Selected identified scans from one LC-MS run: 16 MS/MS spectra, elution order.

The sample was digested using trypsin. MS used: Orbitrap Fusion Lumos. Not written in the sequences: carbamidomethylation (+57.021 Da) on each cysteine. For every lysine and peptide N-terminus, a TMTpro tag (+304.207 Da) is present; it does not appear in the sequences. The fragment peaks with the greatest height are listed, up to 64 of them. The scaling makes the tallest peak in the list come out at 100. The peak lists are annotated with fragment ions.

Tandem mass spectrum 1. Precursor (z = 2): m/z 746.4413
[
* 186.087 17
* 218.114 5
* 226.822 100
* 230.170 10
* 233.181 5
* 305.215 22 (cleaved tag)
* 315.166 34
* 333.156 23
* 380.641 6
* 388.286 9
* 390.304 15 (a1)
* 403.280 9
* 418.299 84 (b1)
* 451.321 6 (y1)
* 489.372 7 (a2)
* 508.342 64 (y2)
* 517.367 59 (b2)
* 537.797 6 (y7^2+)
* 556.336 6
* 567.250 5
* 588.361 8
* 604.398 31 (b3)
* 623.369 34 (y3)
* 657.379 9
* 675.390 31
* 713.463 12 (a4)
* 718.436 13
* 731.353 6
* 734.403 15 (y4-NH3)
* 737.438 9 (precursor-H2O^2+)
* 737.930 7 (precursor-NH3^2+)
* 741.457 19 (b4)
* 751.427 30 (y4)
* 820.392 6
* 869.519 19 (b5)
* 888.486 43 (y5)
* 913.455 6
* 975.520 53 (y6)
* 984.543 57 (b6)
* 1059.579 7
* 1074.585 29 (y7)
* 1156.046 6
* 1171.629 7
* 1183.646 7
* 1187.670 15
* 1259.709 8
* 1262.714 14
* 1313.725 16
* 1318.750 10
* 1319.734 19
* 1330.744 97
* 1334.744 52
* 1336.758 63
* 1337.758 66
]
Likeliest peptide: LVSHQDGK (99%)
Formula: C53[13C]14H112N14[15N]4O19; Precursor mass error: -1.5 ppm; Stretches of unproven order: none

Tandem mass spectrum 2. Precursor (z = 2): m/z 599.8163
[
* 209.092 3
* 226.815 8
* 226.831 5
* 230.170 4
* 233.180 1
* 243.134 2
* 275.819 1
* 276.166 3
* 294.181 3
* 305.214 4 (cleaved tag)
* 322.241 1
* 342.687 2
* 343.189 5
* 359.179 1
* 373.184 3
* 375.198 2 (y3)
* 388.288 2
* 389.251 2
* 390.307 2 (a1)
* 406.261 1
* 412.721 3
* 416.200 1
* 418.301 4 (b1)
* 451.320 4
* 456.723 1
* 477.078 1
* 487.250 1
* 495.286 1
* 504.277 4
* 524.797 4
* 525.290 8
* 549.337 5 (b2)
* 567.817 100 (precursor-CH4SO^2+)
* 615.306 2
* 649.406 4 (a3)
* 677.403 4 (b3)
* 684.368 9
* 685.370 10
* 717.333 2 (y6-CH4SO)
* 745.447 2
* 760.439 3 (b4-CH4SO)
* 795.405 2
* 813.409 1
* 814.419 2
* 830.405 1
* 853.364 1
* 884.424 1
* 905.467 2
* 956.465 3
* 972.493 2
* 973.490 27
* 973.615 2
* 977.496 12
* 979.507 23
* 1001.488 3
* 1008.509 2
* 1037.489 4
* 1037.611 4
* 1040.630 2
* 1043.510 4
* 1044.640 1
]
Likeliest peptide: LMQM[+15.9949]AER (90%)
Formula: C43[13C]7H88N12[15N]2O15S2; Precursor mass error: +0.8 ppm; Stretches of unproven order: A5-R7

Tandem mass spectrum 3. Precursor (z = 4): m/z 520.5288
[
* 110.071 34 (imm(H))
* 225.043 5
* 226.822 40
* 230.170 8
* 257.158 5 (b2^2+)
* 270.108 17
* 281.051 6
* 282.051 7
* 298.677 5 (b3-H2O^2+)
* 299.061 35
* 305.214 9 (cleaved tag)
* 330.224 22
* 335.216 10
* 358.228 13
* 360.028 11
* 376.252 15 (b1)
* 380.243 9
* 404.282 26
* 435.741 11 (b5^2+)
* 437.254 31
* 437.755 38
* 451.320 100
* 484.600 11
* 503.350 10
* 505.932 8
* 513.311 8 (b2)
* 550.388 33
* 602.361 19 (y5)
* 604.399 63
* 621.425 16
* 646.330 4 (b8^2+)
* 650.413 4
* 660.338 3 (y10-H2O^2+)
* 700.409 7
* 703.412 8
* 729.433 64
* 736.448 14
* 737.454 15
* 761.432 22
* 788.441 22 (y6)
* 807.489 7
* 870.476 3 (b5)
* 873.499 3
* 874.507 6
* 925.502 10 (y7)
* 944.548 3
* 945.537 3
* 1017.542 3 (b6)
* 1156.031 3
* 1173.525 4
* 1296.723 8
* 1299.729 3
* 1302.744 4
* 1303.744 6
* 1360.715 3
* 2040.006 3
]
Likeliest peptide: AHTQQFHHWQVLSR (99%)
Formula: C88[13C]7H140N28[15N]2O23; Precursor mass error: -1.1 ppm; Stretches of unproven order: T3-Q5, Q10-R14

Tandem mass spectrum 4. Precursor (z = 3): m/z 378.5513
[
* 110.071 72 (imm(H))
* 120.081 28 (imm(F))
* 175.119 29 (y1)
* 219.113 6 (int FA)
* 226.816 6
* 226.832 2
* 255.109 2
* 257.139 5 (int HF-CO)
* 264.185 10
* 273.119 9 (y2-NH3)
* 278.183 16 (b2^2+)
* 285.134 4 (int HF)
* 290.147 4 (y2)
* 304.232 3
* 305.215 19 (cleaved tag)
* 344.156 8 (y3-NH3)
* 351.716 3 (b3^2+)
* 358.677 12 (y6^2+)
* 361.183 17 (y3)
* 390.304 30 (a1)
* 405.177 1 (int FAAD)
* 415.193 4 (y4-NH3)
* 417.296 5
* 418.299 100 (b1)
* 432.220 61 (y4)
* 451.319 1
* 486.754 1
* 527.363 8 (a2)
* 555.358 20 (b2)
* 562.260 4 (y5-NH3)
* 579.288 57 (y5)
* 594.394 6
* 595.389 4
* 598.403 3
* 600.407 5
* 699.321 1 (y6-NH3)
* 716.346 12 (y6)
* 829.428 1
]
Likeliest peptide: LHFAADR (99%)
Formula: C45[13C]7H81N13[15N]2O13; Precursor mass error: +0.6 ppm; Stretches of unproven order: none

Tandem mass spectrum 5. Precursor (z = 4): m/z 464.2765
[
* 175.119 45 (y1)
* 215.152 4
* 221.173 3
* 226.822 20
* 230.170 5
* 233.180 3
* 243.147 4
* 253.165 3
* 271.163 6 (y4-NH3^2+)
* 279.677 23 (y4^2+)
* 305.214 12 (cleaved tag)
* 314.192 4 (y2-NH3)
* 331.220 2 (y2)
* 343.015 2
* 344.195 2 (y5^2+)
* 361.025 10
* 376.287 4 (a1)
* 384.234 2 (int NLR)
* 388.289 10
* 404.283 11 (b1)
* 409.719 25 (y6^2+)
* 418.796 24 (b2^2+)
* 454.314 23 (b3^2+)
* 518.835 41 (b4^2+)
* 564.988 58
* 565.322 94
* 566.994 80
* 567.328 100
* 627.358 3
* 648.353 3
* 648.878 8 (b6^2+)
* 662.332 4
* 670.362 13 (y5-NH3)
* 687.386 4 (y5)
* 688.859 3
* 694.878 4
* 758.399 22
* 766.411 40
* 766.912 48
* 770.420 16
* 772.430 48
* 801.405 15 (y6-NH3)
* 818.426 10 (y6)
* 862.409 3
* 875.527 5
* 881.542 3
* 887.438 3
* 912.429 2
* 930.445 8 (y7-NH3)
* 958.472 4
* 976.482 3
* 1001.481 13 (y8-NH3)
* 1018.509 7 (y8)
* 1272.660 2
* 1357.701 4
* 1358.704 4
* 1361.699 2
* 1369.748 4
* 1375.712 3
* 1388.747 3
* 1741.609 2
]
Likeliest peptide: VKAEMENLRR (99%)
Formula: C67[13C]14H142N20[15N]4O22S; Precursor mass error: -1.8 ppm; Stretches of unproven order: N7-L8

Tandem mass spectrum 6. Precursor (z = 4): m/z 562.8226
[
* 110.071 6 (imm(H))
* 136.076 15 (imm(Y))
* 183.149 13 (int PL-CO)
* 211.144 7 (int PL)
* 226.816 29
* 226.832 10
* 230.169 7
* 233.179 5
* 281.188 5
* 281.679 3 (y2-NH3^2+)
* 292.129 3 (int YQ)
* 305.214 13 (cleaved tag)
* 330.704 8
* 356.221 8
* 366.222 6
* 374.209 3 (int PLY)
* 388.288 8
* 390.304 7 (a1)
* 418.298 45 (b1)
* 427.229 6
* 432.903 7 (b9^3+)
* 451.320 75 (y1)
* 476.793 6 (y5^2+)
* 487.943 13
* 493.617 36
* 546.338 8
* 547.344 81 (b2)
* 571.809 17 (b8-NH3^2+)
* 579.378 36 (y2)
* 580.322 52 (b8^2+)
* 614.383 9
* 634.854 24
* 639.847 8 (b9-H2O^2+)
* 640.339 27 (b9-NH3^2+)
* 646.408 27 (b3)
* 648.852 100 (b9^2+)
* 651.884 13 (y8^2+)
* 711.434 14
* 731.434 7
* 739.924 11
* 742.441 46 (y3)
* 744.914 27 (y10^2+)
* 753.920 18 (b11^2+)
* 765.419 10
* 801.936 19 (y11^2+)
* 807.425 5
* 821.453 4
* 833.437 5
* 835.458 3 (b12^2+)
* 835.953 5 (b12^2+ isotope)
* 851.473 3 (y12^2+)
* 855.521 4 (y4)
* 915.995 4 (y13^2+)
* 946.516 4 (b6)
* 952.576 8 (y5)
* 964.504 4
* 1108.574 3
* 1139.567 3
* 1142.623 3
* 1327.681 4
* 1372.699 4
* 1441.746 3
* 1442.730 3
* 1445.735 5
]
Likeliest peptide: IEVNGEGRHPLYQK (99%)
Formula: C88[13C]14H164N24[15N]4O28; Precursor mass error: -0.4 ppm; Stretches of unproven order: G5-E6, G7-R8

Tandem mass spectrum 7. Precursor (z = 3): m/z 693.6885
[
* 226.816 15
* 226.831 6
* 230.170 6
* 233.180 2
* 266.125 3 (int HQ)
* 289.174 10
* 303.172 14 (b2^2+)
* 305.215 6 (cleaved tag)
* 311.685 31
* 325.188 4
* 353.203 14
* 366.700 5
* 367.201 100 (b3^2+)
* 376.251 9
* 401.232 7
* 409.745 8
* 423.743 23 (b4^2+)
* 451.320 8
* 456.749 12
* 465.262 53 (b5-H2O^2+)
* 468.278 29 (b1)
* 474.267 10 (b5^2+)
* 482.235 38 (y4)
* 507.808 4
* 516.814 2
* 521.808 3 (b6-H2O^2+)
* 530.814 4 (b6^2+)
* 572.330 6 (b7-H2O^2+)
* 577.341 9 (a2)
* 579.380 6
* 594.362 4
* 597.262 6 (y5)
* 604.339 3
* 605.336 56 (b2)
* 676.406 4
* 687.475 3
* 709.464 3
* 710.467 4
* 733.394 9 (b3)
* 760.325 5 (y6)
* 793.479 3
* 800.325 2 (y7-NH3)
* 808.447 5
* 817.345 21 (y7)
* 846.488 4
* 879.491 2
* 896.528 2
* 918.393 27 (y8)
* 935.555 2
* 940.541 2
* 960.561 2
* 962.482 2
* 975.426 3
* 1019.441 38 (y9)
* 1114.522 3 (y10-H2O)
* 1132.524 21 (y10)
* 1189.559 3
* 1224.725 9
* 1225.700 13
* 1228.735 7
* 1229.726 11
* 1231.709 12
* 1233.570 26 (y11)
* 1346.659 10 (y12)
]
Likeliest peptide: YHQLTLTTGYDGSYR (99%)
Formula: C87[13C]7H140N22[15N]2O29; Precursor mass error: +2.1 ppm; Stretches of unproven order: G12-R15

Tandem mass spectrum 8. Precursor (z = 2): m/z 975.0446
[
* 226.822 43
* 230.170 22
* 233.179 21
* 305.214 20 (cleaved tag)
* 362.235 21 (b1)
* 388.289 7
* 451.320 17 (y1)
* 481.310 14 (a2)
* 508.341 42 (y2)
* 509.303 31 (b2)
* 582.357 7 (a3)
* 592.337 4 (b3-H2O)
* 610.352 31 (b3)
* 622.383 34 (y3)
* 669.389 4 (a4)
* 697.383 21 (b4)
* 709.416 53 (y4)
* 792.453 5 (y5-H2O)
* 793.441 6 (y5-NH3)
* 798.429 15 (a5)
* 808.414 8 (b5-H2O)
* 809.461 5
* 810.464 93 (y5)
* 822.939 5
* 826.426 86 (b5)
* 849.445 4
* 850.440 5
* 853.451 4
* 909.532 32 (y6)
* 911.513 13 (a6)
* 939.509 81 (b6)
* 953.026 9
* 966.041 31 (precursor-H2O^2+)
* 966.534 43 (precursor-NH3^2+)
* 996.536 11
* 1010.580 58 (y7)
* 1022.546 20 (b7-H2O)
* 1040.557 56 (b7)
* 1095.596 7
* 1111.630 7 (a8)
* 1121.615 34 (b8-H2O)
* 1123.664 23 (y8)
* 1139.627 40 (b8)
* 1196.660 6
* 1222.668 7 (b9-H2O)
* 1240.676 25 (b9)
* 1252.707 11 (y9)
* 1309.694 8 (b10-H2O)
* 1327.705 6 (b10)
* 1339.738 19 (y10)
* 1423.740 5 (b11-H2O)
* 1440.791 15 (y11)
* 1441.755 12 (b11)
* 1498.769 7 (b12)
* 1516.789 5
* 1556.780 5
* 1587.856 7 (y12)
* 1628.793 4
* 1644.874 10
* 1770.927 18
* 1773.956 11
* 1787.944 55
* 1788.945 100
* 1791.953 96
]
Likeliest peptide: GFTSEITVTSNGK (99%)
Formula: C73[13C]14H143N17[15N]4O28; Precursor mass error: -0.8 ppm; Stretches of unproven order: none

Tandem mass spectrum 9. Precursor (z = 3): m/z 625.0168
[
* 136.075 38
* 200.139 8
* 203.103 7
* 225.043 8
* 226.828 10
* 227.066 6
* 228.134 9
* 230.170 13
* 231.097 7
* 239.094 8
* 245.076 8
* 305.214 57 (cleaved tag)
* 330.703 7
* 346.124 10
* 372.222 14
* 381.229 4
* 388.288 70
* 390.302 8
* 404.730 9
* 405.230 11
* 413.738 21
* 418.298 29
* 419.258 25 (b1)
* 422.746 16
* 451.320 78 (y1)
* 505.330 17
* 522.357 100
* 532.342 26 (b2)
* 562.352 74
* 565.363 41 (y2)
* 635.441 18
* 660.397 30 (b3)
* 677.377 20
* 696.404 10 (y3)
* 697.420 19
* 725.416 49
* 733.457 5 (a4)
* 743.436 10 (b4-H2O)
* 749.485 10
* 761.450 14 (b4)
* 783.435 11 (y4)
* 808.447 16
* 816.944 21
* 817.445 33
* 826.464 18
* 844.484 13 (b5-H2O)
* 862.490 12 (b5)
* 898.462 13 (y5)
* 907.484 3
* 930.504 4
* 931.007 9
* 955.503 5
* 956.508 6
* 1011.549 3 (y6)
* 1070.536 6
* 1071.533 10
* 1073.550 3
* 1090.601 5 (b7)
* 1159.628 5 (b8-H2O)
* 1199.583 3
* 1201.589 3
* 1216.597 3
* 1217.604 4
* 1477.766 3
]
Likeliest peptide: NLQTTLDSMNK (99%)
Formula: C67[13C]14H139N17[15N]4O26S; Precursor mass error: +0.7 ppm; Stretches of unproven order: none
Further peaks fit a co-eluting peptide: LSGYTEDEKLNIAK [z=4] - 505.330 is b2, 522.357 is y2, 562.352 is b3, 635.441 is y3, 725.416 is b4, 749.485 is y4, 826.464 is b5, 955.503 is b6, 1070.536 is b7

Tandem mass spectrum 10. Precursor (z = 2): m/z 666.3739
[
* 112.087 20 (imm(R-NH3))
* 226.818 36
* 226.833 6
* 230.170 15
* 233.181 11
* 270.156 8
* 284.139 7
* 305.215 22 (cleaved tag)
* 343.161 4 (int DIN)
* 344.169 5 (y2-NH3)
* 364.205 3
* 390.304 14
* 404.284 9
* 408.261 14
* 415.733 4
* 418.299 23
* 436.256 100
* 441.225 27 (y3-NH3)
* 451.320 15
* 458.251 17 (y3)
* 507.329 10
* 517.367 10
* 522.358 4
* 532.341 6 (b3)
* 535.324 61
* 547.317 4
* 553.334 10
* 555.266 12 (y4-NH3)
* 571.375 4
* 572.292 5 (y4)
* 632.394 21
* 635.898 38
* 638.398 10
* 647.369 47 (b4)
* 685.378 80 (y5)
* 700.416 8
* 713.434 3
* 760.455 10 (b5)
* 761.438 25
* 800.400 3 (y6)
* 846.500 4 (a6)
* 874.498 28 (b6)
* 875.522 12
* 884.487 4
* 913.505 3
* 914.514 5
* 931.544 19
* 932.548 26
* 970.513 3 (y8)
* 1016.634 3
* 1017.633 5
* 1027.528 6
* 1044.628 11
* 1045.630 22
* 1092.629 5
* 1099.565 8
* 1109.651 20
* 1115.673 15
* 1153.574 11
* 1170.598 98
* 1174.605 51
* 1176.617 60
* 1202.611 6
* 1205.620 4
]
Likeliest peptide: GGLDINPWR (99%)
Formula: C54[13C]7H95N15[15N]2O16; Precursor mass error: +1.1 ppm; Stretches of unproven order: G2-L3, P7-R9

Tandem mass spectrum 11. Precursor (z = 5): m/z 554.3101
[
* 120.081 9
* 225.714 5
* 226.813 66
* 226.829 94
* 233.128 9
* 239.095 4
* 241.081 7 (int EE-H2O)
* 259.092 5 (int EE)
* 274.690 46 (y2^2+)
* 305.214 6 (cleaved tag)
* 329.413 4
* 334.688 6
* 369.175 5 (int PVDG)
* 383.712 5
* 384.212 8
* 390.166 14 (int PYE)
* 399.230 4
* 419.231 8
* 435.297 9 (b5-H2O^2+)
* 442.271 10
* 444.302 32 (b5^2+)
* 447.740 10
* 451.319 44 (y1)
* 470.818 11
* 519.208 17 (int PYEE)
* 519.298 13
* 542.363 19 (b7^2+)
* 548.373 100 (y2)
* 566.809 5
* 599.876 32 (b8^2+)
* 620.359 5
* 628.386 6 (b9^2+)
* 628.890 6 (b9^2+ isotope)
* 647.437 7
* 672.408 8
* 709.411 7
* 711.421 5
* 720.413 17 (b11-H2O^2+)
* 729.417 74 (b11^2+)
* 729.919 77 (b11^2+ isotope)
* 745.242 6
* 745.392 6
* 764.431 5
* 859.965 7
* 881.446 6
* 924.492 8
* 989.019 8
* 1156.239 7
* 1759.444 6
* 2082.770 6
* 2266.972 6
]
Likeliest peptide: RLVITPVDGSDPYEEMIPK (90%)
Formula: C112[13C]14H205N25[15N]4O37S; Precursor mass error: +0.7 ppm; Stretches of unproven order: R1-T5, P6-V7, S10-D11, P12-I17

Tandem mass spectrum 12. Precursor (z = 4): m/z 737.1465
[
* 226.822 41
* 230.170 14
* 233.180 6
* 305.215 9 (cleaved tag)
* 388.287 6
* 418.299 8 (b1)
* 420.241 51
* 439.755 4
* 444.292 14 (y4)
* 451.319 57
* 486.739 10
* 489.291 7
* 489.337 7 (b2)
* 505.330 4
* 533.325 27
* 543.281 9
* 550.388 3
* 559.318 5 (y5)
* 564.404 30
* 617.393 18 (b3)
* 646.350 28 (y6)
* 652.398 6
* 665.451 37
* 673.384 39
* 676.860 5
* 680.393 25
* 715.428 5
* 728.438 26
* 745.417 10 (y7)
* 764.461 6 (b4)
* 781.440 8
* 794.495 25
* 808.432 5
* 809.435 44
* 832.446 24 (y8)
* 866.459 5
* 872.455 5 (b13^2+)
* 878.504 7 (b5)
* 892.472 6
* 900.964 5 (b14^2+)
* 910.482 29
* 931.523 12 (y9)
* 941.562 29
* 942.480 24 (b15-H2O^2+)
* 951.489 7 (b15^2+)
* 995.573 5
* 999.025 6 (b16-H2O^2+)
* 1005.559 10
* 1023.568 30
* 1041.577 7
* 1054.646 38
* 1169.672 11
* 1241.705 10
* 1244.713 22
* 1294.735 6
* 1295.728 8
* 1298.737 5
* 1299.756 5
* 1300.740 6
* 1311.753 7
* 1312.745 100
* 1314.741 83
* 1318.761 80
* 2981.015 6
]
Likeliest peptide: IAQFNVVSEAHNEGTIVSVSDGVIR (99%)
Formula: C122[13C]7H210N34[15N]2O42; Precursor mass error: -0.3 ppm; Stretches of unproven order: V6-E13, G22-R25
Further peaks fit a co-eluting peptide: DLFETLK [z=2] - 451.319 is y1, 533.325 is b2, 564.404 is y2, 665.451 is y3, 680.393 is b3, 794.495 is y4, 809.435 is b4, 910.482 is b5, 941.562 is y5, 1023.568 is b6, 1054.646 is y6

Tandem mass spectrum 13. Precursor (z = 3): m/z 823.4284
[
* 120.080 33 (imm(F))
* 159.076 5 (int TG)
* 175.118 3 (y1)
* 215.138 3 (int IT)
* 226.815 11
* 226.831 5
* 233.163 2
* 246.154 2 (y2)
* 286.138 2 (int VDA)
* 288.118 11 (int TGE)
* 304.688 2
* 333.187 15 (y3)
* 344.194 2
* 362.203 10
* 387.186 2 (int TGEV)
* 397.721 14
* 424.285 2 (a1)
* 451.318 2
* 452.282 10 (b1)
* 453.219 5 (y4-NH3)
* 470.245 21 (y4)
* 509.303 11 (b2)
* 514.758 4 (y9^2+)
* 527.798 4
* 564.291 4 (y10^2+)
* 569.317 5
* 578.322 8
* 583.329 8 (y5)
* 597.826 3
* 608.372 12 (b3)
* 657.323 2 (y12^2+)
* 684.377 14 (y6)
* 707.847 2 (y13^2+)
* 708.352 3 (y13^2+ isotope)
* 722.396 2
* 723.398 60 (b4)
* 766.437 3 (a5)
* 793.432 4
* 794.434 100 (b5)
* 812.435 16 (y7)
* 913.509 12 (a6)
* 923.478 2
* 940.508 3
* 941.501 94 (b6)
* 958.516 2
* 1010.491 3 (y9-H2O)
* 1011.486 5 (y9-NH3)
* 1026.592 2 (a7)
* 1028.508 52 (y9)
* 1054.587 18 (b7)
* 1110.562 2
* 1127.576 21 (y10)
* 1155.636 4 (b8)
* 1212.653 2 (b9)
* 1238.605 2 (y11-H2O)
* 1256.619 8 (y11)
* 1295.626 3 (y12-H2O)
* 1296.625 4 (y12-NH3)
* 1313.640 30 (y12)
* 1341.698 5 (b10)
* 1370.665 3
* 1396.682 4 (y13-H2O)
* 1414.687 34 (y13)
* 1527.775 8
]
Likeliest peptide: FGVDAFITGEVSEQTIHSAR (99%)
Formula: C103[13C]7H171N27[15N]2O35; Precursor mass error: -1.4 ppm; Stretches of unproven order: S12-E13

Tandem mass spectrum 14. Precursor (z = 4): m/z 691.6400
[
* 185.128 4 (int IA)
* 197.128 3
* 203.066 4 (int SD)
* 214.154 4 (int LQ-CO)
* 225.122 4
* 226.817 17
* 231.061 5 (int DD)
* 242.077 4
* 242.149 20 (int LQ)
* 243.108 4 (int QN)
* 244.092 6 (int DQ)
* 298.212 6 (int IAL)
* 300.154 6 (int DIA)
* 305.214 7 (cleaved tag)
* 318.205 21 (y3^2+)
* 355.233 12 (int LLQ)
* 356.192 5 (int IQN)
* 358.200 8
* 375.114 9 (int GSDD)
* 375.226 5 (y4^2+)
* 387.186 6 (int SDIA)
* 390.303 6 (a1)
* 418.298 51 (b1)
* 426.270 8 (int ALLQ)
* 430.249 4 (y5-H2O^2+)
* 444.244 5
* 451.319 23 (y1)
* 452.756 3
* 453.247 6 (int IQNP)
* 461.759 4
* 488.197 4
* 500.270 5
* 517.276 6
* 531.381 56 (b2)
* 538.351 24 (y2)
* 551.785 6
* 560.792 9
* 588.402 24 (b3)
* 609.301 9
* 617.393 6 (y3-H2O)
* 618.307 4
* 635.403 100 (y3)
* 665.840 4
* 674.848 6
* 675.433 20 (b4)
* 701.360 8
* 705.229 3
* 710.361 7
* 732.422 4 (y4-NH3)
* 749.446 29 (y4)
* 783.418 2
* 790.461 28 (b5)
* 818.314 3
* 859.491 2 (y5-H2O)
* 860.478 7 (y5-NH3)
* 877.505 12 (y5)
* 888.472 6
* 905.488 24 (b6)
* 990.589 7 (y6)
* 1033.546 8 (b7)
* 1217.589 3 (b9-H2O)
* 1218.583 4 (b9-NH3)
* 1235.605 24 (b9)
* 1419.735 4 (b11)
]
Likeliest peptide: LIGSDDQSDIALLQIQNPSK (99%)
Formula: C108[13C]14H205N27[15N]4O40; Precursor mass error: -0.1 ppm; Stretches of unproven order: S8-D9, I10-A11, L12-Q14

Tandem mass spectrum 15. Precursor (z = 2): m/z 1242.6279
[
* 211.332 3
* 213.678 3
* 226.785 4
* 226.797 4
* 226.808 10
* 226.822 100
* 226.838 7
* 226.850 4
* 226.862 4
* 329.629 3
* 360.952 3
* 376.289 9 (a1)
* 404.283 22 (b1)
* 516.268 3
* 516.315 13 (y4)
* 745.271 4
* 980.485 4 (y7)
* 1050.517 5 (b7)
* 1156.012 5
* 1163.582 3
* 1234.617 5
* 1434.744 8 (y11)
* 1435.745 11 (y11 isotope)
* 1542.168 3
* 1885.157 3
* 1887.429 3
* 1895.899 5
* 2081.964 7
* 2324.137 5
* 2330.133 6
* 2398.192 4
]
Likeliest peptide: VWSNSGDLQNVYWDVLER (90%)
Formula: C106[13C]7H167N27[15N]2O34; Precursor mass error: +0.3 ppm; Stretches of unproven order: W2-D7, L8-V11, Y12-D14, V15-R18

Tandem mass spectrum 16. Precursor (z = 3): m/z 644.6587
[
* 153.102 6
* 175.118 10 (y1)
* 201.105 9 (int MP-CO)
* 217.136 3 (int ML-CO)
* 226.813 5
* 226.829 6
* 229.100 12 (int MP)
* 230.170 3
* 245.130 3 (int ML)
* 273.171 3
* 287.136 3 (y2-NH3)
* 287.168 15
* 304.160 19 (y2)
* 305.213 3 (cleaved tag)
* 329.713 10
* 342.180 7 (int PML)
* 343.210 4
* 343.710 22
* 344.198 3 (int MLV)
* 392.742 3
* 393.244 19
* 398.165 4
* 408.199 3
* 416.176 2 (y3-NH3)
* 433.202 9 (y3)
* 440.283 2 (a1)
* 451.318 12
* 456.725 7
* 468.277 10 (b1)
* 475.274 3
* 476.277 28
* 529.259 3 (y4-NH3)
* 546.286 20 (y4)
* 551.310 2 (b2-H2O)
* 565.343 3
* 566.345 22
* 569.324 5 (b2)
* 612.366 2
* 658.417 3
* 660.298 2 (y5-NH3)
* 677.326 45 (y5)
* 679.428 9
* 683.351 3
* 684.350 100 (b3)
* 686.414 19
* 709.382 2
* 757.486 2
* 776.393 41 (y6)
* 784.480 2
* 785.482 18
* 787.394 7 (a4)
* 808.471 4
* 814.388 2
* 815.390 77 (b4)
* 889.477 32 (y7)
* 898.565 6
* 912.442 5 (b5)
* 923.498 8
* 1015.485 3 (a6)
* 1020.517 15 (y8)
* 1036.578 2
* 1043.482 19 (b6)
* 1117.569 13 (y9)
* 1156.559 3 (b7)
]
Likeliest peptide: YTDMPMLVMLEER (99%)
Formula: C78[13C]7H139N17[15N]2O25S3; Precursor mass error: +0.8 ppm; Stretches of unproven order: none
Further peaks fit a co-eluting peptide: GNPLVLLDEIDK [z=3] - 451.318 is y1, 476.277 is b2, 566.345 is y2, 679.428 is y3, 686.414 is b4, 785.482 is b5, 808.471 is y4, 898.565 is b6, 923.498 is y5, 1036.578 is y6